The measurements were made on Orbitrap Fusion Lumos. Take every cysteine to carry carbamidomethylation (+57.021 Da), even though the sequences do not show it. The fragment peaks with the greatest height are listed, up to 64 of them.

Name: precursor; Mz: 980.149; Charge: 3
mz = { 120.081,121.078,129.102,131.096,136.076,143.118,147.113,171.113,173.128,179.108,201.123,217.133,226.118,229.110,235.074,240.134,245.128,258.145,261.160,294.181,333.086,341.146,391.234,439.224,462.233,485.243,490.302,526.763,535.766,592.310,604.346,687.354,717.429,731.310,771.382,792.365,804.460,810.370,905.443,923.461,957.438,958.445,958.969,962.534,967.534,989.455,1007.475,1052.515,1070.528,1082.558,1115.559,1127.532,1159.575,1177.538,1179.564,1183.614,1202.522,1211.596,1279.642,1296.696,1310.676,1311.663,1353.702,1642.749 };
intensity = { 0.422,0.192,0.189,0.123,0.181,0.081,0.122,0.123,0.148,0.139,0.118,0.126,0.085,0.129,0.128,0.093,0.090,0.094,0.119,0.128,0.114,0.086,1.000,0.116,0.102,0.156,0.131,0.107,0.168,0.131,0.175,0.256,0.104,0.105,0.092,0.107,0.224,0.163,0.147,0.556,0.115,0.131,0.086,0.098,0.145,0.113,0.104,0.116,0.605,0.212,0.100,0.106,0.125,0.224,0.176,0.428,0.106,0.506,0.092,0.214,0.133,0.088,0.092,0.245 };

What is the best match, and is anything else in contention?
ENHQTSLLFLIGDCVEDYSINVPFK
How sure: 0.99
Alternatives: none close

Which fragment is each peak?
147.113 → y1
294.181 → y2
391.234 → y3
490.302 → y4
604.346 → y5
717.429 → y6
804.460 → y7
967.534 → y8
1082.558 → y9
1211.596 → y10
1310.676 → y11
1642.749 → y14
1279.642 → y22 2+
810.370 → b7
923.461 → b8
462.233 → b8 2+
1070.528 → b9
535.766 → b9 2+
1183.614 → b10
592.310 → b10 2+
1296.696 → b11
129.102 → y1-H2O
792.365 → b7-H2O
905.443 → b8-H2O
1052.515 → b9-H2O
526.763 → b9-H2O 2+
143.118 → internal IG-CO
171.113 → internal IG
173.128 → internal SL-CO
201.123 → internal SL
217.133 → internal PF-CO
245.128 → internal PF
261.160 → internal LF
333.086 → internal GDC
120.081 → imm(F)
136.076 → imm(Y)
1311.663 → y11 isotope

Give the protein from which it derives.
DJ-1 protein homolog F (DJ1F, Q9M1G8), residues 207 to 231.

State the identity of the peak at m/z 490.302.
The signal at m/z 490.302 corresponds to y4, namely the last 4 residues (VPFK), charge 1+.

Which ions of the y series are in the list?
y1, y2, y3, y4, y5, y6, y7, y8, y9, y10, y11, y14 and y22.

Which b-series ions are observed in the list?
b7, b8, b9, b10 and b11.